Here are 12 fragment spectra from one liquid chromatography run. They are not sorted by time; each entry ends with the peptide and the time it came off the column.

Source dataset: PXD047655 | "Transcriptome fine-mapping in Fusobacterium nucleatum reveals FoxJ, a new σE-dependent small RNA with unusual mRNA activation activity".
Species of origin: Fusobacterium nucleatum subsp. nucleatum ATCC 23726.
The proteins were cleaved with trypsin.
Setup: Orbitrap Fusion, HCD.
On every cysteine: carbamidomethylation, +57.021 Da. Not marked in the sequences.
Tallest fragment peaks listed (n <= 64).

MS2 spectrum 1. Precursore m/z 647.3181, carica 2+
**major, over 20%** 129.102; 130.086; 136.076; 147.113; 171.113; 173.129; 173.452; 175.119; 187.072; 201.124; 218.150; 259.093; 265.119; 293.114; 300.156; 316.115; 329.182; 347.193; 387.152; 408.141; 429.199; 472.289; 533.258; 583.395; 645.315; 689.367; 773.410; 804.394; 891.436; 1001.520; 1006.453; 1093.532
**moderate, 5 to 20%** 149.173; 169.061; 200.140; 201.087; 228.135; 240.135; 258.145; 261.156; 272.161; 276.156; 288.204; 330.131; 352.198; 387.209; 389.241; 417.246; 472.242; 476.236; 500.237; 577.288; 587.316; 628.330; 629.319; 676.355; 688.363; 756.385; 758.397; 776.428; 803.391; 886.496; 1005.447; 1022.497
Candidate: YEDLPVNCRK
Match probability: 99%
Assigned peaks:
129.102,y1-H2O
130.086,y1-NH3
136.076,Imm-Y
147.113,y1
265.119,a2
293.114,b2
387.209,y6++
408.141,b3
577.288,y4
676.355,y5
756.385,y6-NH3
773.410,y6
886.496,y7
1001.520,y8
Elution time: 45.3 minutes

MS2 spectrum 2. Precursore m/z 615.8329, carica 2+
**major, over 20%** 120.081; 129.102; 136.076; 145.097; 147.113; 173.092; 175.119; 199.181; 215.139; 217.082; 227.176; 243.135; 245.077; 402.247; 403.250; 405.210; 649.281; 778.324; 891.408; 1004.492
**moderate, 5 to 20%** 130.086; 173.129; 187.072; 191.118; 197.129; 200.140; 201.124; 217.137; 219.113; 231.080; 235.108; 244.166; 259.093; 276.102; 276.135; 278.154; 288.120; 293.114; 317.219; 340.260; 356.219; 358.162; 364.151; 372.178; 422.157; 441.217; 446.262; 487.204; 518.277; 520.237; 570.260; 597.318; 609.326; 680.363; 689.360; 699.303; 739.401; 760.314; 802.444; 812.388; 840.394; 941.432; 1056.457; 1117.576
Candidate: ILIIEEDTER
Match probability: 99%
Assigned peaks:
175.119,y1
199.181,a2
227.176,b2
340.260,b3
356.219,int. IIE
372.178,int. IEE
405.210,y3
487.204,int. IEED
520.237,y4
649.281,y5
760.314,y6-H2O
778.324,y6
891.408,y7
1004.492,y8
1117.576,y9
Probable co-eluting peptide: TADEIEEYMK (2+, m/z 614.77): y1 147.113, b2 173.092, y2 278.154, b3 288.120, y3 441.217, y4 570.260, y5 699.303, y6 812.388, y7 941.432, y8 1056.457
Elution time: 72.6 minutes

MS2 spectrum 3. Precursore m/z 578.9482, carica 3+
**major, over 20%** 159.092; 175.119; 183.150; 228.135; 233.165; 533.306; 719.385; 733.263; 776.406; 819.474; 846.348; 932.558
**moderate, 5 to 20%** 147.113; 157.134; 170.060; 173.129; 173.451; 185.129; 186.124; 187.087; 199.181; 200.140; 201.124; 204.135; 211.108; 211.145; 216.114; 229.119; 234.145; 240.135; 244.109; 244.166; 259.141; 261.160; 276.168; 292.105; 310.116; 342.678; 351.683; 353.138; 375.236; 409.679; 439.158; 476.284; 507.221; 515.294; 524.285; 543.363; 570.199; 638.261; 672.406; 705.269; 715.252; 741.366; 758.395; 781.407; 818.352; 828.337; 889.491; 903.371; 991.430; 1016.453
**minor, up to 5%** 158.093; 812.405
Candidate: GDHEMYLLGWGTVTR
Match probability: 99%
Assigned peaks:
158.093,y1-NH3
159.092,Imm-W
173.129,int. TV-CO
175.119,y1
201.124,int. TV
216.114,int. GW-CO
244.109,int. GW
259.141,y2-NH3
276.168,y2
292.105,b3-H2O
310.116,b3
351.683,y6-NH3++
375.236,y3
439.158,b4
476.284,y4
515.294,y5-H2O
533.306,y5
570.199,b5
705.269,a6
715.252,b6-H2O
719.385,y6
733.263,b6
758.395,y7-H2O
776.406,y7
818.352,a7
828.337,b7-H2O
846.348,b7
889.491,y8
1016.453,b9
Elution time: 100.0 minutes

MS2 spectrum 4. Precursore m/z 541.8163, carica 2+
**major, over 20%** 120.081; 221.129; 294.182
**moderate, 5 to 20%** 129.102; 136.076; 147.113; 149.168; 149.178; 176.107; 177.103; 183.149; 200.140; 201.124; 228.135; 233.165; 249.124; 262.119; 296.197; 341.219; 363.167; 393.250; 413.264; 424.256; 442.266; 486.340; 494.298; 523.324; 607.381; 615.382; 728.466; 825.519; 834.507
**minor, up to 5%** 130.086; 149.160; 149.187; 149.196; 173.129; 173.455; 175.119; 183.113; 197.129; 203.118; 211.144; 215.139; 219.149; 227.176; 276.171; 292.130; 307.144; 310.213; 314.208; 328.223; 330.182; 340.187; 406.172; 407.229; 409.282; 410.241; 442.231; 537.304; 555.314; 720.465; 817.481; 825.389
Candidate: TFNILTVFK
Match probability: 99%
Assigned peaks:
120.081,Imm-F
129.102,y1-H2O
130.086,y1-NH3
147.113,y1
173.129,int. TV-CO
183.113,int. TV-H2O
197.129,int. LT-H2O
200.140,int. NI-CO
201.124,int. TV
215.139,int. LT
221.129,a2
227.176,int. IL
228.135,int. NI
249.124,b2
262.119,int. FN
276.171,y2-H2O
294.182,y2
296.197,int. LTV-H2O
310.213,int. ILT-H2O
314.208,int. LTV
328.223,int. ILT
341.219,int. NIL
363.167,b3
393.250,y3
442.266,int. NILT
494.298,y4
607.381,y5
720.465,y6
817.481,y7-NH3
834.507,y7
Elution time: 118.3 minutes

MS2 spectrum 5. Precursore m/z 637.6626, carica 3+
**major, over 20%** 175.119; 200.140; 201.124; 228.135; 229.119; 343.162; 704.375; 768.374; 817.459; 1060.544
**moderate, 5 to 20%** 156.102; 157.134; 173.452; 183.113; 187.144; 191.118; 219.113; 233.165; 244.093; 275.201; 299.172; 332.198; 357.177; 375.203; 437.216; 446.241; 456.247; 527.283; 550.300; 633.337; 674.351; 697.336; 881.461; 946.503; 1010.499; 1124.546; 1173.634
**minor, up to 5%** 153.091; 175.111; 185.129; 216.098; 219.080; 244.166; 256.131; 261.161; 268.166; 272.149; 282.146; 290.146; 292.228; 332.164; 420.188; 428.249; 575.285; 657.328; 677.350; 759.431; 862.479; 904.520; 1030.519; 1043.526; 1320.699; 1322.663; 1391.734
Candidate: DINIAFINELAM(+15.99)IFDR
Match probability: 99%
Assigned peaks:
157.134,int. IA-CO
175.119,y1
185.129,int. IA
200.140,int. IN-CO
201.124,a2
216.098,int. NE-CO
219.080,int. AM(+15.99)
219.113,y3++
228.135,int. IN
229.119,b2
233.165,int. FI-CO
244.093,int. NE
261.161,int. FI
290.146,y2
299.172,int. NIA
332.164,int. LAM(+15.99)
332.198,int. IAF
343.162,b3
357.177,int. INE
375.203,int. FIN
420.188,y3-NH3
428.249,a4
437.216,y3
446.241,int. NIAF
456.247,b4
527.283,b5
550.300,y4
633.337,y5-CH4SO
657.328,b6-NH3
674.351,b6
697.336,y5
704.375,y6-CH4SO
768.374,y6
817.459,y7-CH4SO
881.461,y7
946.503,y8-CH4SO
1010.499,y8
1030.519,b9
1060.544,y9-CH4SO
1124.546,y9
1173.634,y10-CH4SO
1320.699,y11-CH4SO
1391.734,y12-CH4SO
Elution time: 133.9 minutes

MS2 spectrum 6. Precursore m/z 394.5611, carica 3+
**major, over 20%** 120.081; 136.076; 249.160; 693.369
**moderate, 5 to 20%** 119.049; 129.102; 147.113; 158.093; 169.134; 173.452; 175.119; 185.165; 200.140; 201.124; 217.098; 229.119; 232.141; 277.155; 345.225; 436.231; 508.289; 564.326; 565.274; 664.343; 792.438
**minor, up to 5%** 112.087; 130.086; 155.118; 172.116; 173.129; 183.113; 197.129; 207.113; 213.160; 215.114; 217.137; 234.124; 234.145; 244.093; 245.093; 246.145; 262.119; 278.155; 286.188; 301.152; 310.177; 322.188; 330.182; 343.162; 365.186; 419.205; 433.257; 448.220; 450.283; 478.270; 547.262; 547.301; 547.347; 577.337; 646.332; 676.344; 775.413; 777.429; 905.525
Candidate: IYLVENFRK
Match probability: 99%
Assigned peaks:
112.087,Imm-R-NH3
120.081,Imm-F
129.102,y1-H2O
130.086,y1-NH3
136.076,Imm-Y
147.113,y1
185.165,int. LV-CO
201.124,int. VE-CO
213.160,int. LV
229.119,int. VE
234.124,int. NF-CO
244.093,int. EN
249.160,a2
262.119,int. NF
277.155,b2
286.188,y2-NH3
343.162,int. VEN
433.257,y3-NH3
450.283,y3
547.262,int. ENFR
547.301,y4-NH3
564.326,y4
676.344,y5-NH3
693.369,y5
775.413,y6-NH3
792.438,y6
905.525,y7
Elution time: 69.8 minutes

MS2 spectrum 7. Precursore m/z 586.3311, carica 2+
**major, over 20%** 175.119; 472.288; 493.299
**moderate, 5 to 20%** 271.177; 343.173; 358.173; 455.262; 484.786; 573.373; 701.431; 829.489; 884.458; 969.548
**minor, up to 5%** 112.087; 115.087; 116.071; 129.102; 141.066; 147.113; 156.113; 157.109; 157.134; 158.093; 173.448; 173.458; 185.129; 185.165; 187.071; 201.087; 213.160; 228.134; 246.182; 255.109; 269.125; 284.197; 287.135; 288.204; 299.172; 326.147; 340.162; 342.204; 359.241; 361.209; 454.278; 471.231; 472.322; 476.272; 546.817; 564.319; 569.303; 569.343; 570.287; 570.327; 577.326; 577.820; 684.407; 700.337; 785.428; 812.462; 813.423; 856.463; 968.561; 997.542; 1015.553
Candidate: ADRQQTLAIR
Match probability: 99%
Assigned peaks:
112.087,Imm-R-NH3
157.109,y1-H2O
157.134,int. LA-CO
158.093,y1-NH3
175.119,y1
185.129,int. LA
187.071,b2
271.177,y2-NH3
288.204,y2
326.147,b3-NH3
340.162,int. QQT-H2O
343.173,b3
358.173,int. QQT
359.241,y3
471.231,b4
472.322,y4
484.786,y8-NH3++
493.299,y8++
573.373,y5
577.326,p-H2O++
577.820,p-NH3++
684.407,y6-NH3
700.337,b6
701.431,y6
785.428,a7
812.462,y7-NH3
813.423,b7
829.489,y7
856.463,a8
884.458,b8
968.561,y8-NH3
969.548,a9
997.542,b9
Elution time: 41.1 minutes

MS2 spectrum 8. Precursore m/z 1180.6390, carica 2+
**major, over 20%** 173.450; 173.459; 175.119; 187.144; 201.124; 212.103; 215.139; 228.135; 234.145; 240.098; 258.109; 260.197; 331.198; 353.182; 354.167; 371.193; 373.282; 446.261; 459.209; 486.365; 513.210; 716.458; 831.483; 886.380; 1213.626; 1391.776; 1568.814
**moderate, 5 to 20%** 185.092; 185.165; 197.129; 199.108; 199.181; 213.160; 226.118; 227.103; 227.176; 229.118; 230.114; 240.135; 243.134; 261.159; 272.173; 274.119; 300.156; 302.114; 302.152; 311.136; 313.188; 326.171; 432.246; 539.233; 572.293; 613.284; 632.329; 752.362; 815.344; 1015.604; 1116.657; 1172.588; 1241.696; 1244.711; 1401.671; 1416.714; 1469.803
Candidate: QELLNNGSLFQTAIDTEIILK
Match probability: 99%
Assigned peaks:
230.114,a2
240.098,b2-H2O
258.109,b2
260.197,y2
300.156,int. AID
353.182,b3-H2O
354.167,b3-NH3
371.193,b3
373.282,y3
459.209,int. IDTE
486.365,y4
716.458,y6
752.362,b7-NH3
831.483,y7
1015.604,y9
1116.657,y10
1244.711,y11
1391.776,y12
1416.714,b13
Elution time: 128.6 minutes

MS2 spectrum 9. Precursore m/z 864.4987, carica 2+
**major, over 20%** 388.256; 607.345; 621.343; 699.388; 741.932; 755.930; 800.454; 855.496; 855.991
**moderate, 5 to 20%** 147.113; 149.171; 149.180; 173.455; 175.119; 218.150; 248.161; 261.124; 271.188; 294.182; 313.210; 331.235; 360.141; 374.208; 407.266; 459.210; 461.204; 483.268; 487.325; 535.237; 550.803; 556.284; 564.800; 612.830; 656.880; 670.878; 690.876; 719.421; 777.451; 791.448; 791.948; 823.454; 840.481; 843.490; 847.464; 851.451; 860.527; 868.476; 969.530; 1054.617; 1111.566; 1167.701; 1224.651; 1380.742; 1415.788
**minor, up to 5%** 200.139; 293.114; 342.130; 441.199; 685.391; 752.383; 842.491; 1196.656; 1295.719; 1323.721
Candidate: RRPGTSNVPYIVGLAK
Match probability: 99%
Assigned peaks:
147.113,y1
200.139,y2-H2O
218.150,y2
261.124,int. PY
313.210,b2
331.235,y3
374.208,int. PYI
388.256,y4
483.268,b9++
487.325,y5
556.284,b10-NH3++
564.800,b10++
612.830,b11-NH3++
621.343,b11++
670.878,b12++
690.876,b13-NH3++
699.388,b13++
752.383,b7-NH3
755.930,b14++
777.451,y15-H2O++
791.448,b15++
791.948,b15++ isotope
840.481,a8
851.451,b8-NH3
855.496,p-H2O++
855.991,p-NH3++
860.527,y8
868.476,b8
1111.566,b10-NH3
1224.651,b11-NH3
1323.721,b12-NH3
1380.742,b13-NH3
1415.788,y14
Elution time: 70.1 minutes

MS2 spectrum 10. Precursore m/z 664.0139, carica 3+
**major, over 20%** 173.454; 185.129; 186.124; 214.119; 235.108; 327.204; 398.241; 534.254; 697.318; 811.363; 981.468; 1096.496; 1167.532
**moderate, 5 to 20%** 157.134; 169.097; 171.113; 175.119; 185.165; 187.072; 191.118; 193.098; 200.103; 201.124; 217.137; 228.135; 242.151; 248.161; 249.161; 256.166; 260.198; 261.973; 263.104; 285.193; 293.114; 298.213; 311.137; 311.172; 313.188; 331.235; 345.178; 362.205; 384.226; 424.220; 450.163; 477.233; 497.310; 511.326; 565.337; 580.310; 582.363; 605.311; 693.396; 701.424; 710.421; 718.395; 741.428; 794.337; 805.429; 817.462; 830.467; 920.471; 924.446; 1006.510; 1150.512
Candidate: NVIALAAGIADGLNYGDNTK
Match probability: 99%
Assigned peaks:
157.134,int. IA-CO
171.113,int. GI
185.129,int. IA
186.124,a2
187.072,int. AD
200.103,int. AAG
214.119,b2
228.135,int. LN
242.151,int. AGI
248.161,y2
256.166,int. ALA
298.213,int. IAL
313.188,int. LAAG
327.204,b3
345.178,y3-NH3
362.205,y3
398.241,b4
450.163,int. NYGD
477.233,y4
511.326,b5
534.254,y5
565.337,b6-NH3
582.363,b6
693.396,b8-NH3
697.318,y6
710.421,b8
794.337,y7-NH3
811.363,y7
924.446,y8
981.468,y9
1096.496,y10
1150.512,y11-NH3
1167.532,y11
Elution time: 116.0 minutes

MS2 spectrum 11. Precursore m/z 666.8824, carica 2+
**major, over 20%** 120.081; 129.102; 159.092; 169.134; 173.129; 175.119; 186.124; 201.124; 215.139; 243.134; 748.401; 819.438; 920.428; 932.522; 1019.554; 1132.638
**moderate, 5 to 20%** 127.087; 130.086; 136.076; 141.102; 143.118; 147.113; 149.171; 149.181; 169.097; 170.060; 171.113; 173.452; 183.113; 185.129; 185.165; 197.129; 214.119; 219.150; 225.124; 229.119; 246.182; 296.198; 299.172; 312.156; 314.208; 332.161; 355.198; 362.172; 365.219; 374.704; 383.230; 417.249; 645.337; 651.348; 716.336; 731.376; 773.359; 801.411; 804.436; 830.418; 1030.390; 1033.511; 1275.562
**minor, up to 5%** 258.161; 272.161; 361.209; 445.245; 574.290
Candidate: TVISLAPAYIER
Match probability: 99%
Assigned peaks:
136.076,Imm-Y
141.102,int. AP-CO
169.097,int. AP
173.129,a2
175.119,y1
183.113,b2-H2O
185.129,int. LA
201.124,b2
215.139,int. IE-CO
225.124,int. IE-H2O
243.134,int. IE
272.161,int. SLA
296.198,b3-H2O
314.208,b3
332.161,int. PAY
374.704,y6++
383.230,b4-H2O
417.249,y3
445.245,int. PAYI
574.290,int. PAYIE
651.348,y5
731.376,y6-NH3
748.401,y6
819.438,y7
932.522,y8
1019.554,y9
1132.638,y10
Elution time: 88.8 minutes

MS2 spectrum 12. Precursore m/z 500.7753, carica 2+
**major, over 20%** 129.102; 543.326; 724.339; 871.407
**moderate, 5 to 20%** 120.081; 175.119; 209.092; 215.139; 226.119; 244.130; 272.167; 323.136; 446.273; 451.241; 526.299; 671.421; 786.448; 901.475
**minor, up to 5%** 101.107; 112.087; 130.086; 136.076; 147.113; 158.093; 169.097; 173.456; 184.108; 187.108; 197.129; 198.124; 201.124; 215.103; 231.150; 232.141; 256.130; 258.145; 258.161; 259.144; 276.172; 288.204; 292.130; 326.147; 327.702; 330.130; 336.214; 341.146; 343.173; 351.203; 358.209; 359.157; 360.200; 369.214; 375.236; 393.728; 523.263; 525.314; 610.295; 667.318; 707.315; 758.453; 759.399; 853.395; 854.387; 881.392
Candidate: VDDKPASIR
Match probability: 99%
Assigned peaks:
101.107,Imm-K
112.087,Imm-R-NH3
158.093,y1-NH3
169.097,int. PA
175.119,y1
187.108,a2
201.124,int. SI
215.103,b2
244.130,int. DK
256.130,int. PAS
272.167,y5++
288.204,y2
327.702,y6-NH3++
330.130,b3
336.214,y6++
358.209,y3-NH3
359.157,int. DDK
369.214,int. PASI
375.236,y3
393.728,y7++
446.273,y4
451.241,y8++
525.314,y5-H2O
526.299,y5-NH3
543.326,y5
671.421,y6
786.448,y7
901.475,y8
Probable co-eluting peptide: KFGGSYQGR (2+, m/z 500.25): y2 232.141, b2 276.172, y3 360.200, y4 523.263, y5 610.295, y6 667.318, y7 724.339, y8 871.407
Elution time: 30.6 minutes